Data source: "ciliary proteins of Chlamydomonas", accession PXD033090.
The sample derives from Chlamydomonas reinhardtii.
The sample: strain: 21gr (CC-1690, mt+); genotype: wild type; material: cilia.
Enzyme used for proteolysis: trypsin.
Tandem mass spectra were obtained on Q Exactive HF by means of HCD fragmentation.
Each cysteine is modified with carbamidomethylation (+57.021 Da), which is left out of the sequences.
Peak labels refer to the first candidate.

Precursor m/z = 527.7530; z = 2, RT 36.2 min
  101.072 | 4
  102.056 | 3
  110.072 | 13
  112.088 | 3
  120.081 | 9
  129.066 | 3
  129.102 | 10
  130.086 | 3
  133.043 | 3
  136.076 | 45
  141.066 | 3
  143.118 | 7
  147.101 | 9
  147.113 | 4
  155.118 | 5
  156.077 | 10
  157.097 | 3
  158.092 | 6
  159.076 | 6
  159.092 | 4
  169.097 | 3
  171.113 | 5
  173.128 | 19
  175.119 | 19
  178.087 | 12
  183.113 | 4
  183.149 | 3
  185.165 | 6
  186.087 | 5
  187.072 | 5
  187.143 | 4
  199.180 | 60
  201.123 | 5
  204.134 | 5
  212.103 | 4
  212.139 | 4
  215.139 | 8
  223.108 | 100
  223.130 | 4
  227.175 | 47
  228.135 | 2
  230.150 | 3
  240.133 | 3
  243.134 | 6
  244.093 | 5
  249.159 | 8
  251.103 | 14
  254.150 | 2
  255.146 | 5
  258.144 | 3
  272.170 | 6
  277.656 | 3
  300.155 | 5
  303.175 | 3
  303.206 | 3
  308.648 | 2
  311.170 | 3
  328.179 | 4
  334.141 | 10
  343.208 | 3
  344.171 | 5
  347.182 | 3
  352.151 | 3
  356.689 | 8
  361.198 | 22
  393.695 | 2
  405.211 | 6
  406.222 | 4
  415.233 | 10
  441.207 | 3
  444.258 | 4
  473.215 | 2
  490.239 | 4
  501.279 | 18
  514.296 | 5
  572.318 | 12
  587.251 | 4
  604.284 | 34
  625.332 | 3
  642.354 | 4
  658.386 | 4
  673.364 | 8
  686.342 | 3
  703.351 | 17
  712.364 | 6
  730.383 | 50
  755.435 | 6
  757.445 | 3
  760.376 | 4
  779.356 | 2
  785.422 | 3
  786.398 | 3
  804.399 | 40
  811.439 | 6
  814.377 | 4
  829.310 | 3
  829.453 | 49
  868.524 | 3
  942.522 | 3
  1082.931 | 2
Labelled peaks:
- y1 +R, 175.119
- y2 +W, 361.198
- y3 +E, 490.239
- y4 +N, 604.284
- y5 +V, 703.351
- y6 +T, 804.399
- b2 +SY, 251.103
- b3 +T, 352.151
- y1-NH3, 158.092
- y2-NH3, 344.171
- y3-NH3, 473.215
- y6-H2O++, 393.695
- b3-H2O, 334.141
- a2, 223.108
- imm. E, 102.056
- imm. R-NH3, 112.088
- imm. Y, 136.076
- imm. W, 159.092
Possible sequences:
#1 SYTVNEWR	high, 99%
Modifications: none
Elemental formula: C47H67N13O15
Theoretical neutral mass: 1053.4880 Da
Precursor mass error: +3.3 ppm
Intensity explained: 35%
Bond coverage: 6 of 7
Taxon: Chlamydomonas reinhardtii
Neutral mass: 1053.491 Da
Order taken from the database: S1-Y2
Likely interfering peptide: LLVGTAGTAPR, 2+, precursor 528.31. Ions: b2 227.175, y2 272.170, y3 343.208, y4 444.258, y5 501.279, y6 572.318, y7 673.364, y8 730.383, y9 829.453